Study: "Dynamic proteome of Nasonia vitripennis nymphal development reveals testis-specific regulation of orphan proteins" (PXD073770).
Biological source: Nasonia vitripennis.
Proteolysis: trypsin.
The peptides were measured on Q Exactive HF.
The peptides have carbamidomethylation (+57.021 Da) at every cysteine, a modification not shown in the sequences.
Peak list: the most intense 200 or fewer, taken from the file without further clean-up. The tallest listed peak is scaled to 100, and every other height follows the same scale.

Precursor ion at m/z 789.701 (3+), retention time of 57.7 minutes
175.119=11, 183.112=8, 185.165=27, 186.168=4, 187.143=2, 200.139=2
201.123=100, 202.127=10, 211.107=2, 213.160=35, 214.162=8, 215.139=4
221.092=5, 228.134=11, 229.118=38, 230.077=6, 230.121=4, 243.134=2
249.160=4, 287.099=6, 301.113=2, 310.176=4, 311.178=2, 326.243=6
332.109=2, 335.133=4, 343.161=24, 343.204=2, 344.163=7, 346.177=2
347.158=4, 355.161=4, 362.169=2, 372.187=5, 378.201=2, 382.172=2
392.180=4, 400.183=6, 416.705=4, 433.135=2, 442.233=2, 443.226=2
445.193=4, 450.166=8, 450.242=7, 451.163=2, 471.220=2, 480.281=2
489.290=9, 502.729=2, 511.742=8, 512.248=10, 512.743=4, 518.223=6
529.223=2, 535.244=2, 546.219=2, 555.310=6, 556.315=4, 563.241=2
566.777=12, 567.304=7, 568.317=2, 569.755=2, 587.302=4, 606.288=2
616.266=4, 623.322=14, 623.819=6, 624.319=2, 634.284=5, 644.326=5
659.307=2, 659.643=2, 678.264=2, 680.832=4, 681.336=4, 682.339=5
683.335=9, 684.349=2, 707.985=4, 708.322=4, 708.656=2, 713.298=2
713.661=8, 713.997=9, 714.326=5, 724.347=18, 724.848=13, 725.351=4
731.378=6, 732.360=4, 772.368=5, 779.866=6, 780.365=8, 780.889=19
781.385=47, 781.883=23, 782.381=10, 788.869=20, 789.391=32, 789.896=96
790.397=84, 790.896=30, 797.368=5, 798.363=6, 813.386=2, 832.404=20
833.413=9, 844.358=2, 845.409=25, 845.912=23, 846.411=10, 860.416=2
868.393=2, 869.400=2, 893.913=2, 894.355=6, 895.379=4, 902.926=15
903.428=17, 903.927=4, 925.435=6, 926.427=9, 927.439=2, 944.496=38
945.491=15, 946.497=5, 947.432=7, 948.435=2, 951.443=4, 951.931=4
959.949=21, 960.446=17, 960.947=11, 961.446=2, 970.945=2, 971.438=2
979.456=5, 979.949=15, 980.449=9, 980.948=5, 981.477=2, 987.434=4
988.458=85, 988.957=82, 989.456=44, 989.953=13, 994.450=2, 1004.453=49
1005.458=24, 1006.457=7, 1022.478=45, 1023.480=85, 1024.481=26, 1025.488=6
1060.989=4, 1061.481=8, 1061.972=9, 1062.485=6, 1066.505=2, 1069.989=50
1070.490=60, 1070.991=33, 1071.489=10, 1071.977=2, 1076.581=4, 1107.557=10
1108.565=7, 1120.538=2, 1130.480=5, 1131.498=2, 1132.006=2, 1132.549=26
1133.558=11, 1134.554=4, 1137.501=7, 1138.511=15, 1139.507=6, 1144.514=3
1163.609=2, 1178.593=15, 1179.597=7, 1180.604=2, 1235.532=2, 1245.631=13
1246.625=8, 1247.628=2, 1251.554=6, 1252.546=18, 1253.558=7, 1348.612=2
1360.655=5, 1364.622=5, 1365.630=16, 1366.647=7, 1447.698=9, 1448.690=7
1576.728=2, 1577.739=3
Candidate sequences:
- DLYGNDLESDIKGDTSGHFQR (confidence 0.99)
Formula: C100H151N29O38
Matched intensity: 52%
Cleavages seen: 17 of 20
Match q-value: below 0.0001
From protein: Annexin (100113566, A0A7M7ITC4)
Location: 138-158
Species: Nasonia vitripennis
Precursor neutral mass: 2366.081 Da
Peak assignments: 175.119 is y1 | 450.242 is y3 | 587.302 is y4 | 644.326 is y5 | 832.404 is y7 | 416.705 is y7++ | 947.432 is y8 | 1004.453 is y9 | 502.729 is y9++ | 1132.549 is y10 | 566.777 is y10++ | 1245.631 is y11 | 623.322 is y11++ | 1360.655 is y12 | 680.832 is y12++ | 1447.698 is y13 | 724.347 is y13++ | 1576.728 is y14 | 845.409 is y15++ | 902.926 is y16++ | 959.949 is y17++ | 988.458 is y18++ | 659.307 is y18+++ | 1069.989 is y19++ | 713.661 is y19+++ | 229.118 is b2 | 392.180 is b3 | 563.241 is b5 | 678.264 is b6 | 1235.532 is b11 | 987.434 is y9-NH3 | 779.866 is y14-H2O++ | 780.365 is y14-NH3++ | 893.913 is y16-H2O++ | 951.443 is y17-NH3++ | 979.456 is y18-H2O++ | 979.949 is y18-NH3++ | 1060.989 is y19-H2O++ | 1061.481 is y19-NH3++ | 211.107 is b2-H2O | 546.219 is b5-NH3 | 201.123 is a2 | 215.139 is internal LE-CO | 221.092 is internal YG | 230.077 is internal ND | 243.134 is internal LE | 287.099 is internal GND | 332.109 is internal ESD | 335.133 is internal YGN | 343.161 is internal NDL | 400.183 is internal GNDL | 445.193 is internal DLES | 202.127 is a2 isotope | 230.121 is b2 isotope | 344.163 is internal NDL isotope | 623.819 is y11++ isotope | 624.319 is y11++ 2nd isotope | 659.643 is y18+++ isotope | 681.336 is y12++ isotope | 713.997 is y19+++ isotope | 714.326 is y19+++ 2nd isotope | 724.848 is y13++ isotope | 725.351 is y13++ 2nd isotope | 833.413 is y7 isotope | 845.912 is y15++ isotope | 846.411 is y15++ 2nd isotope | 903.428 is y16++ isotope | 903.927 is y16++ 2nd isotope | 948.435 is y8 isotope | 960.446 is y17++ isotope | 960.947 is y17++ 2nd isotope | 961.446 is y17++ 3rd isotope | 980.449 is y18-NH3++ isotope | 980.948 is y18-NH3++ 2nd isotope | 988.957 is y18++ isotope | 989.456 is y18++ 2nd isotope | 989.953 is y18++ 3rd isotope | 1005.458 is y9 isotope | 1006.457 is y9 2nd isotope | 1070.490 is y19++ isotope | 1070.991 is y19++ 2nd isotope | 1071.489 is y19++ 3rd isotope | 1133.558 is y10 isotope | 1134.554 is y10 2nd isotope | 1246.625 is y11 isotope | 1247.628 is y11 2nd isotope | 1448.690 is y13 isotope | 1577.739 is y14 isotope
Another precursor seems to contribute: LVLNDPGADDSGLYK, 2+, precursor 788.90. Ions: 213.160 is b2 | 310.176 is y2 | 326.243 is b3 | 480.281 is y4 | 555.310 is b5 | 682.339 is y6 | 797.368 is y7 | 1022.478 is y10 | 1137.501 is y11 | 1251.554 is y12 | 1364.622 is y13